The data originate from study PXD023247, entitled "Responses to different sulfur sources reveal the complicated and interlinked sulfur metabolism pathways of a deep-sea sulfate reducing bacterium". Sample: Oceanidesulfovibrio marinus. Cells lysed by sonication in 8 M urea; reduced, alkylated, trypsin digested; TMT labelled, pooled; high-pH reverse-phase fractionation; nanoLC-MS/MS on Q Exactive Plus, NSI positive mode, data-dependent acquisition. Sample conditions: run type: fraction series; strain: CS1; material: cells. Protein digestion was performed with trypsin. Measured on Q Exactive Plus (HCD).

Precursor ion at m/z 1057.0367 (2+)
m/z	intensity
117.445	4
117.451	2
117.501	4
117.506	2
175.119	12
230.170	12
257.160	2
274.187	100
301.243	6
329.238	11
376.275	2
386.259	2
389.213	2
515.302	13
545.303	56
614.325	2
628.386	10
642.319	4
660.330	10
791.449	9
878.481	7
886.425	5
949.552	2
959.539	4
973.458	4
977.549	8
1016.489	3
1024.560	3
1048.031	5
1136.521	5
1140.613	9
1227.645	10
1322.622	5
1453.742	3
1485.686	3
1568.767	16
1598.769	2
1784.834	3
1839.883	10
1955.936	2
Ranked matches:
#1 [+229.1629]-VGELYSVYSPEN[+0.9840]GVDVR: 99%
Chemical formula: C91[13C]4H146N21[15N]O32 | Bond coverage: 14 of 16 | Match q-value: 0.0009 | Protein's organism: Oceanidesulfovibrio marinus | Neutral mass: 2112.059 Da | Order taken from the database: P10-E11, G13-V14
Ion assignments: 175.12 = y1, 274.19 = y2, 389.21 = y3, 545.30 = y5, 660.33 = y6, 886.43 = y8, 973.46 = y9, 1136.52 = y10, 1322.62 = y12, 1485.69 = y13, 1598.77 = y14, 1784.83 = y16, 329.24 = b1, 386.26 = b2, 515.30 = b3, 628.39 = b4, 791.45 = b5, 878.48 = b6, 977.55 = b7, 1140.61 = b8, 1227.65 = b9, 1453.74 = b11, 1568.77 = b12, 1839.88 = b15, 257.16 = y2-17, 642.32 = y6-18, 959.54 = b7-18, 301.24 = a1, 949.55 = a7, 1048.03 = p-18(2+), 230.17 = cleaved tag